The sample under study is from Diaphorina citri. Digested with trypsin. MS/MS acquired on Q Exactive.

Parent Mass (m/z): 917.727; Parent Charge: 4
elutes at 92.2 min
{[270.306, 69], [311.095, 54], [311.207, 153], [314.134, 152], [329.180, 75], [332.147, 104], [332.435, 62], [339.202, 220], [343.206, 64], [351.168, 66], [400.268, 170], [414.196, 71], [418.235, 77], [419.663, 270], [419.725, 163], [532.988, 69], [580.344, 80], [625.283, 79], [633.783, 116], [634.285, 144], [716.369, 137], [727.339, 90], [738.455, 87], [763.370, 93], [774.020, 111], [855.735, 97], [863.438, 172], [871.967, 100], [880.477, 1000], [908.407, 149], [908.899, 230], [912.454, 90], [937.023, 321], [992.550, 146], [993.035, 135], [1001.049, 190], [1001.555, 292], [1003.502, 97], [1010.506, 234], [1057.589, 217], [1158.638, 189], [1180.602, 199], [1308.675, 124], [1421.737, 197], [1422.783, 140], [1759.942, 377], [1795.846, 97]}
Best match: TTEVNAFYALNENSIQLPAGILQGIFFSNDRPK
Posterior probability: 90%
Mods: none; Molecular formula: C166H255N43O51; Calculated monoisotopic mass: 3666.8682 Da; Explained intensity: 65%; Cleavages seen: 13 of 32; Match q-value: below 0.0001; Measured neutral mass: 3666.879 Da; Residues the ladder does not order: T1-E3, V4-F7, Y8-S14, P18-I21, G24-I25, S28-D30, R31-K33
Fragment ions: 400.268 y3, 716.369 y6, 863.438 y7, 1010.506 y8, 1180.602 y10, 1308.675 y11, 1421.737 y12, 1759.942 y16, 880.477 y16++, 937.023 y17++, 1001.049 y18++, 1057.589 y19++, 332.147 b3, 763.370 b7, 1795.846 b16, 871.967 y16-NH3++, 992.550 y18-NH3++, 314.134 b3-H2O, 908.407 b8-H2O, 329.180 SIQ internal, 339.202 QLP internal, 414.196 EVNA internal, 580.344 PAGILQ internal, 1001.555 y18++ M+1